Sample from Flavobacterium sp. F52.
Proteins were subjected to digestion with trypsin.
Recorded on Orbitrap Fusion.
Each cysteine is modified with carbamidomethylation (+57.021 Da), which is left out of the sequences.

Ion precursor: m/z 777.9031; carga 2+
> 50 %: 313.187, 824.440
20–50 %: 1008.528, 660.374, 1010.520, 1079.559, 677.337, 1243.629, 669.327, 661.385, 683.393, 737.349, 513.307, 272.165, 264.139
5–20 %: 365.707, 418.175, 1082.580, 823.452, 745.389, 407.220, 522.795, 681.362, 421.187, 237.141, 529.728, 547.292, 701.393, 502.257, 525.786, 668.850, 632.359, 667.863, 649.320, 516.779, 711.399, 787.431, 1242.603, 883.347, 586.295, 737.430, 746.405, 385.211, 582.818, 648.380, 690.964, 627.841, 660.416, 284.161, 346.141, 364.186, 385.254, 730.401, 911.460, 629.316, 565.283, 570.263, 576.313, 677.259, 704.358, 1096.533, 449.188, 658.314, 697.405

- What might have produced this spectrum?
  ALQYAGQYFGAIPR, almost certain

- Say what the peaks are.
  313.19 is b3+; 385.25 is y3+; 513.31 is y5+; 547.29 is b5+; 586.30 is b6-H2O+; 660.37 is y6+; 677.34 is y12-NH3++; 823.45 is y7+; 1008.53 is y9+; 1079.56 is y10+; 1242.60 is y11+

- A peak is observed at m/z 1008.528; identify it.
  Peak m/z 1008.528 -> y9+: the last 9 residues (GQYFGAIPR), charge 1+.

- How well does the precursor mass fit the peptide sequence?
  Theory gives m/z 777.9068; the error is then -4.8 ppm.

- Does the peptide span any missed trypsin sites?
  None.